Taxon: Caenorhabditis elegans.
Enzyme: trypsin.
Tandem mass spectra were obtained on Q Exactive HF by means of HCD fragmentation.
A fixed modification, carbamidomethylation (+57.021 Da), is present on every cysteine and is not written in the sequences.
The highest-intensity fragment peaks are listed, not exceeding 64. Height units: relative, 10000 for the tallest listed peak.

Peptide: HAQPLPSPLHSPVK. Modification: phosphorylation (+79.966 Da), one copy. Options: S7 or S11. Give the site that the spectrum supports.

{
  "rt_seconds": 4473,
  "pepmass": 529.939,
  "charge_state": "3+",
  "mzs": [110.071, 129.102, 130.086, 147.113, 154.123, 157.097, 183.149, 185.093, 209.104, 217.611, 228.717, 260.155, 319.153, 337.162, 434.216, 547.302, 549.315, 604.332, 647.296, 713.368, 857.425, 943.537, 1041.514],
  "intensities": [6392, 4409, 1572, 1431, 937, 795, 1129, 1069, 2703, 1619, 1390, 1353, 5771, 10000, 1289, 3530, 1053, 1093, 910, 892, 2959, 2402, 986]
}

Result: site S11, HAQPLPSPLHS(+79.97)PVK. Take y5 at 647.296 and y7 at 857.425: this evidence fits S11 and not S7.

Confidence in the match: confident, 98%
Interpreted peaks: 337.16 b3 | 110.07 imm(H) | 319.15 b3-H2O | 129.10 y1-H2O | 547.30 b5 | 857.43 y7 | 209.10 b2 | 943.54 y9-H3PO4 | 217.61 b4++ | 130.09 y1-NH3 | 147.11 y1 | 434.22 b4 | 185.09 int(PS) | 549.32 y5-H3PO4 | 1041.51 y9 | 647.30 y5 | 713.37 b7-H2O | 157.10 int(PS-CO)